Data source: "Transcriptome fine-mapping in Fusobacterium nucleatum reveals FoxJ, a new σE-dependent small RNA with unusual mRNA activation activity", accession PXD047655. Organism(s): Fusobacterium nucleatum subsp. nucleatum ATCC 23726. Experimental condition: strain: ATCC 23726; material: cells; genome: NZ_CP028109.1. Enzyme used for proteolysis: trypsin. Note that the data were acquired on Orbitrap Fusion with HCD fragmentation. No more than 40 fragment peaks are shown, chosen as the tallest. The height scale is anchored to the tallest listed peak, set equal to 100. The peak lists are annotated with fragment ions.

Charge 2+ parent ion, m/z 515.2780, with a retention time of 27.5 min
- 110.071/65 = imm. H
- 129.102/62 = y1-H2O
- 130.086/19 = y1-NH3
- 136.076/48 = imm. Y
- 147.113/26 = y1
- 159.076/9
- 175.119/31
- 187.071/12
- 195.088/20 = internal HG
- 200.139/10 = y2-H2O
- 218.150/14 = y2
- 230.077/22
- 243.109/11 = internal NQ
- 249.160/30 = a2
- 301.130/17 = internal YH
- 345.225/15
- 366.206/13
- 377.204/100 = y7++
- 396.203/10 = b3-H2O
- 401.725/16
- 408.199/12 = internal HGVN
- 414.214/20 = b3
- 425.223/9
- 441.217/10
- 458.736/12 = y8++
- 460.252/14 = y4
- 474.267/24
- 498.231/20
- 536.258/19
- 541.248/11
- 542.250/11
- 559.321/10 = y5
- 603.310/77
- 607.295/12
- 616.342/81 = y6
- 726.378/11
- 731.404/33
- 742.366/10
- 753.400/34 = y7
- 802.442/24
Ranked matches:
1. LYHGVNQAK (almost certain, 99%)
Modified residues: none | Chemical formula: C46H72N14O13 | Intensity explained: 61% | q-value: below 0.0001 | From protein: Outer membrane autotransporter barrel domain protein (HMPREF0397_1639, D5REK4) | Observed mass: 1028.541 Da
Probably co-isolated: NDAKEELGR/2 at m/z 516.26, with 175.119 is y1, 230.077 is b2, 345.225 is y3, 474.267 is y4, 603.310 is y5, 731.404 is y6, 802.442 is y7